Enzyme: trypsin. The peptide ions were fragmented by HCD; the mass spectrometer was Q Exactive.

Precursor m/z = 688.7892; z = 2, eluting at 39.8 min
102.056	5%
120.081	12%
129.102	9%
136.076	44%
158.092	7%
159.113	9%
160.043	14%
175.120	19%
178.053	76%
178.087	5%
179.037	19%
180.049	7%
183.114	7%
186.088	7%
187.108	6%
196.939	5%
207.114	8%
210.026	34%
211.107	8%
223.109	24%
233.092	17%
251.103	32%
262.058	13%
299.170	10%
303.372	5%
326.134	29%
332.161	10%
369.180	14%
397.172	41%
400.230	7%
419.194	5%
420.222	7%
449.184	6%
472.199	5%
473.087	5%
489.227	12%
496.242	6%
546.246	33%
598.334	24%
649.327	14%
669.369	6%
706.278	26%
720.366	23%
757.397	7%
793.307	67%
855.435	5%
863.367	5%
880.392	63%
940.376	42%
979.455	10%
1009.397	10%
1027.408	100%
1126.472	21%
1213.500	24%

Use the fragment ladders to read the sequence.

In neutral form, the 2+ precursor at m/z 688.7892 has a mass of 1375.564 Da.

For the y series, read from the C-terminus and start from water plus a proton (19.018):
y1 175.120: +156.102 = R
y(n) 489.227: +314.107 = a gap of unknown composition
y(n) 546.246: +57.019 = G
y(n) 706.278: +160.032 = C(+57.02)
y(n) 793.307: +87.029 = S
y(n) 940.376: +147.069 = F
y(n) 1027.408: +87.032 = S
y(n) 1126.472: +99.064 = V
y(n) 1213.500: +87.028 = S
What is left from the last y ion to MH+: 163.07 = Y

Result: YSVSFSC[Carbamidomethyl]G[gap 314.107]R, incomplete where a mass is shown.

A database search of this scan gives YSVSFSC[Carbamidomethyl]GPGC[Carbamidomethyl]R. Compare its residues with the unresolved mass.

- PGC[Carbamidomethyl]: calculated 314.105, observed 314.107
Its calculated mass is 1375.565 Da, and the precursor gives 1375.564.

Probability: 99%
Ions assigned:
imm F 120.081
imm Y 136.076
y1-NH3 158.092
internal-SV-CO 159.113
y1 175.120
internal-SV 187.108
a2 223.109
b2-H2O 233.092
b2 251.103
b3-H2O 332.161
b4-H2O 419.194
y4-NH3 472.199
y4 489.227
y5 546.246
y6 706.278
y7 793.307
y8 940.376
y9-H2O 1009.397
y9 1027.408
y10 1126.472
y11 1213.500